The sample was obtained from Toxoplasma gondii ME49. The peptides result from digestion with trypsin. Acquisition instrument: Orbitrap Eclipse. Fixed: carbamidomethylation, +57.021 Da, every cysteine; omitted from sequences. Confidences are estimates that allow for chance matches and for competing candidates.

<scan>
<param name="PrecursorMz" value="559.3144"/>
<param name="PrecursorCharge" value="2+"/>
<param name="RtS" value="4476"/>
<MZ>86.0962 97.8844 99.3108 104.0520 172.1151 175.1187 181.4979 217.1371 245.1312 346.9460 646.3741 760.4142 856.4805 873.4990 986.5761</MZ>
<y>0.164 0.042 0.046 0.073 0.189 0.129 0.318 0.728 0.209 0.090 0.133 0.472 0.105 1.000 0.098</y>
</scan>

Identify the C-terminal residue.
The residue is arginine (R).

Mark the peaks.
| m/z | ion |
|---|---|
| 873.50 | y7 |
| 217.14 | a2 |
| 760.41 | y6 |
| 245.13 | b2 |
| 86.10 | immonium L/I |
| 646.37 | y5 |
| 175.12 | y1 |
| 856.48 | y7-NH3 |
| 986.58 | y8 |
| 104.05 | immonium M |

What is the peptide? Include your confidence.
MILNMQVIR (0.99)

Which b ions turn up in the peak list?
b2.

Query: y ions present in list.
y1, y5, y6, y7 and y8.

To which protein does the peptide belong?
Inner membrane complex protein IMC2A (IMC2A, S8G6H2), residues 954 to 962.